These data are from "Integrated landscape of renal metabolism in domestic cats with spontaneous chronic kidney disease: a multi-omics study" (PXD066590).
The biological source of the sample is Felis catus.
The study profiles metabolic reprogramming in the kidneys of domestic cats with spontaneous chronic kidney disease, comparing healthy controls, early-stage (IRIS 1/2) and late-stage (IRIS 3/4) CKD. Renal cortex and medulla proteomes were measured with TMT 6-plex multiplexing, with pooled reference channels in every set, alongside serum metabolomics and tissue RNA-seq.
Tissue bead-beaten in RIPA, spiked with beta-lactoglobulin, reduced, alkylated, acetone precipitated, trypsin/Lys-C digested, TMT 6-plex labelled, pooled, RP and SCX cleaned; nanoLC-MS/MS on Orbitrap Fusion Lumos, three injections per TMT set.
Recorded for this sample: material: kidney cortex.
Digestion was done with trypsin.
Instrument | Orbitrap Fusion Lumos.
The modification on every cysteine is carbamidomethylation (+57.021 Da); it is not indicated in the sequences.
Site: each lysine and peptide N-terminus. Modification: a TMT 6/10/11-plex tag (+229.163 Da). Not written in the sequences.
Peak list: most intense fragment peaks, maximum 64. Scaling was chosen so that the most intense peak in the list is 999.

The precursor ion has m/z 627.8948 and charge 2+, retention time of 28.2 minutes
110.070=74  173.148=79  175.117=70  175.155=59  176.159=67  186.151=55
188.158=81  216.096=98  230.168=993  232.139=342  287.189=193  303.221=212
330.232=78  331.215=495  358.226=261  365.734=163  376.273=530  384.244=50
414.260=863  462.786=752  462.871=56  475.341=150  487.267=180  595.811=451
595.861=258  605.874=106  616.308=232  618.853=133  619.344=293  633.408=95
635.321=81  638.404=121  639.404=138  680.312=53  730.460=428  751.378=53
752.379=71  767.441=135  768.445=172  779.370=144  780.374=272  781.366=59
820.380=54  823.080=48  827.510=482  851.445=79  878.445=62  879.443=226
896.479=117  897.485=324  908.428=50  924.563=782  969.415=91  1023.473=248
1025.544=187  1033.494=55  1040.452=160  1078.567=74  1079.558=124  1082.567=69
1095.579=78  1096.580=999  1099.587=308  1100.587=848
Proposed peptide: TPPPGTVK
Confidence: very high
Other candidates: -
Modified residues: only the fixed ones; Calculated mass: 1253.7749 Da; Precursor error: +0.1 ppm; Matched intensity: 41%; Bonds covered: 6 of 7; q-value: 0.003; Protein match: Secretory carrier-associated membrane protein (SCAMP1, A0ABI7Y9M7); Location: 47-54; Neutral mass: 1253.775 Da; Stretches of unproven order: G5-T6
Interpreted peaks: 376.27 y1, 475.34 y2, 633.41 y4, 730.46 y5, 365.73 y5²⁺, 827.51 y6, 414.26 y6²⁺, 924.56 y7, 462.79 y7²⁺, 331.22 b1, 303.22 a1, 230.17 cleaved tag